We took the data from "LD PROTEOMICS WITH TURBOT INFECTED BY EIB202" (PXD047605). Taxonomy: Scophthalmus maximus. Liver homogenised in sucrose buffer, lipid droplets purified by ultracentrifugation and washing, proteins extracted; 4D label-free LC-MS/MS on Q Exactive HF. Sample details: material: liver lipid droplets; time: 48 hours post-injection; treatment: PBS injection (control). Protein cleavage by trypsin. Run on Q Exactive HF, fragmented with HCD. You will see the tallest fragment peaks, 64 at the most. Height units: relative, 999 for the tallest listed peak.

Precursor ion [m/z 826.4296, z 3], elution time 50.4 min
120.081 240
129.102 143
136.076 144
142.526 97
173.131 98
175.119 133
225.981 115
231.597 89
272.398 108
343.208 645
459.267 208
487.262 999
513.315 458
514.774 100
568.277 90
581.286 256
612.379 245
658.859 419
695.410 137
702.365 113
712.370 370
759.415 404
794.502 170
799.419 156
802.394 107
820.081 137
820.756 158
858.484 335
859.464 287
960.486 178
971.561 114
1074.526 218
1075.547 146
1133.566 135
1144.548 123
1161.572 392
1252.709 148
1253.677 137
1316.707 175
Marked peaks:
y1+: 175.119
y3+: 343.208
y5+: 513.315
y6+: 612.379
y7+: 759.415
y8+: 858.484
y9+: 971.561
y12+: 1316.707
y12++: 658.859
y13++: 702.365
b5+: 487.262
b7+: 712.370
b9+: 960.486
b10+: 1074.526
b11+: 1161.572
b11++: 581.286
y12-CH4SO+: 1252.709
b11-NH3+: 1144.548
a5+: 459.267
a11+: 1133.566
p-NH3+++: 820.756
immonium F: 120.081
Possible sequences:
- RGSSVPQFTNSPTM(ox)IVM(ox)VGLPAR (prob. 99%)
Chemical formula: C106H177N31O33S2
Mass error: +4.2 ppm
Explained intensity: 74%
Cleavages seen: 12 of 22
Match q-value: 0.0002
Source protein: 6-phosphofructo-2-kinase domain-containing protein (si:dkey-96f10.1, A0A8D3D1E5)
Organism: Scophthalmus maximus